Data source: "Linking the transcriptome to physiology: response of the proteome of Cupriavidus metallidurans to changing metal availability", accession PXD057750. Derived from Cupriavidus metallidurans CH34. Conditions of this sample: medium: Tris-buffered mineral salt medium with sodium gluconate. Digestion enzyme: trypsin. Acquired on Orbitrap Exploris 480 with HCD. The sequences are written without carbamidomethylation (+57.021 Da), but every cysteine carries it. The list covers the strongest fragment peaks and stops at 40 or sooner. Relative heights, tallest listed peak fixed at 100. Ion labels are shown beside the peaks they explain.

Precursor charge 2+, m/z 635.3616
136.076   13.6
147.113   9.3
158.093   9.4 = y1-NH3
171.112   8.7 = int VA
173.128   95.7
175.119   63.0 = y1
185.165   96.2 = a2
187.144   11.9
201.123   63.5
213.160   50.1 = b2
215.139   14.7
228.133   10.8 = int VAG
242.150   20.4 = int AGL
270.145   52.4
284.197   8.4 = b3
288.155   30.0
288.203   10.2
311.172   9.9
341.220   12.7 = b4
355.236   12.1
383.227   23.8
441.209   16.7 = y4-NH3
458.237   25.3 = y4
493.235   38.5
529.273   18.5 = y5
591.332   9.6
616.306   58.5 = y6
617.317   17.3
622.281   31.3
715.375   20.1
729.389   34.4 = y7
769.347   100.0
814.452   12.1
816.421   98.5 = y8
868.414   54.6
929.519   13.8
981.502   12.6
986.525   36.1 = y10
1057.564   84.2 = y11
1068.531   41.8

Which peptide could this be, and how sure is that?
LVAGLSLSAPADR
Posterior probability: 99%
Apparently also in the isolation window: SLSLVFEGSSSR, charge 2, m/z 634.83; its peaks: 201.123 b2 | 288.155 b3 | 493.235 y5 | 622.281 y6 | 769.347 y7 | 868.414 y8 | 981.502 y9 | 1068.531 y10